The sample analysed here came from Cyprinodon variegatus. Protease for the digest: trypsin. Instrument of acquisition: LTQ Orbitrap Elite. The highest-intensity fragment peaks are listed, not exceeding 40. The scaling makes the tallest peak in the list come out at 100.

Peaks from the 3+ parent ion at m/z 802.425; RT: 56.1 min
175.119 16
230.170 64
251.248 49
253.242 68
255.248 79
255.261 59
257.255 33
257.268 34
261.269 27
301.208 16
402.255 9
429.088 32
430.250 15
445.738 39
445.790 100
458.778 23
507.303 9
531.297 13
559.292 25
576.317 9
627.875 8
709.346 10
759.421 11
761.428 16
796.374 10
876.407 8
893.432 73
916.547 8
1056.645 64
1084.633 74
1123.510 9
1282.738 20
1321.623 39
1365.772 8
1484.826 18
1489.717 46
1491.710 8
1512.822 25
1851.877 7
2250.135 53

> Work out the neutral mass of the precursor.
A neutral mass of 2404.253 Da follows from (m/z − 1.00728) × 3.

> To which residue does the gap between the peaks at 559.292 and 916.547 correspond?
The spacing comes out at 357.255. That corresponds to lysine (K) with a TMT 6/10/11-plex tag, residue mass 357.258.

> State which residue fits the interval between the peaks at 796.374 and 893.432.
Spacing 97.058 -> proline (P), residue mass 97.053.

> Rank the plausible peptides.
1) (+229.16)-AEEK(+229.16)PAPTTEPSSTTSGTR: 99%

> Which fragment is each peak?
y1 = 175.119, whole tag = 230.170, b1 = 301.208, a2 = 402.255, b2 = 430.250, b4 2+ = 458.778, b5 2+ = 507.303, a3 = 531.297, b3 = 559.292, y7 = 709.346, y8 = 796.374, y9-NH3 = 876.407, y9 = 893.432, b4 = 916.547, a6 = 1056.645, b6 = 1084.633, y11 = 1123.510, b8 = 1282.738, y13 = 1321.623, b9-H2O = 1365.772, a10 = 1484.826, y15 = 1489.717, b10 = 1512.822

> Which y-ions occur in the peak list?
y1, y7, y8, y9, y11, y13 and y15.

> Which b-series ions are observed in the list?
b1, b2, b3, b4, b5, b6, b8 and b10.